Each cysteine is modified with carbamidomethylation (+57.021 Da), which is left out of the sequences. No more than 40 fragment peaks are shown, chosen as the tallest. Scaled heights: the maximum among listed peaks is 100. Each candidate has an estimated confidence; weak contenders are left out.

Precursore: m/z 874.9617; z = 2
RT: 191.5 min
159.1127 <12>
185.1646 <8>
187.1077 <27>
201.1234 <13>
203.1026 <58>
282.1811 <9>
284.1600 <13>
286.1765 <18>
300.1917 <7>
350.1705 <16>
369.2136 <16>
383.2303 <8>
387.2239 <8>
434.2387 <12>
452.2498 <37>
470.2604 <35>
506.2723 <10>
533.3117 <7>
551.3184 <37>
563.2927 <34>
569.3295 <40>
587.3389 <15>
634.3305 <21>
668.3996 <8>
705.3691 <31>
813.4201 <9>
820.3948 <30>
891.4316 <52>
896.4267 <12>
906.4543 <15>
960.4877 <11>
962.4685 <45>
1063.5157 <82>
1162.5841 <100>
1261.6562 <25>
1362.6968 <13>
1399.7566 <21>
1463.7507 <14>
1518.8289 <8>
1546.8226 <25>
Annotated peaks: y2 +PS (203.10), y3 +F (350.17), y4 +R (506.27), y5 +G (563.29), y6 +A (634.33), y7 +A (705.37), y8 +D (820.39), y9 +A (891.43), y10 +A (962.47), y11 +T (1063.52), y12 +V (1162.58), y13 +V (1261.66), y14 +T (1362.70), y15 +T (1463.75), b2 +SV (187.11), b3 +V (286.18), b4 +T (387.22), b6 +TV (587.34), b15 (1399.76), b16 +F (1546.82), b4-H2O (369.21), b5-H2O (470.26), b6-H2O (569.33), b7-H2O (668.40), a2 (159.11), a16 (1518.83), internal-VT (201.12), internal-VVT-H2O (282.18), internal-VVT (300.19)
Peptide: SVVTTVVTAADAAGRFPS
Assignment confidence: 99%
PTMs: none
Formula: C76H125N21O26
Theoretical neutral mass: 1747.9105 Da
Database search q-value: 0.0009
Cleavage: one end was not made by the enzyme
Order not shown by the fragments: S1-V2, P17-S18

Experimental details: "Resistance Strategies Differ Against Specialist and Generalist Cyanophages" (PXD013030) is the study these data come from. Conditions of this sample: organism: Synechococcus; treatment: cyanophage infection. Proteins were proteolysed with trypsin. Setup: Q Exactive, HCD.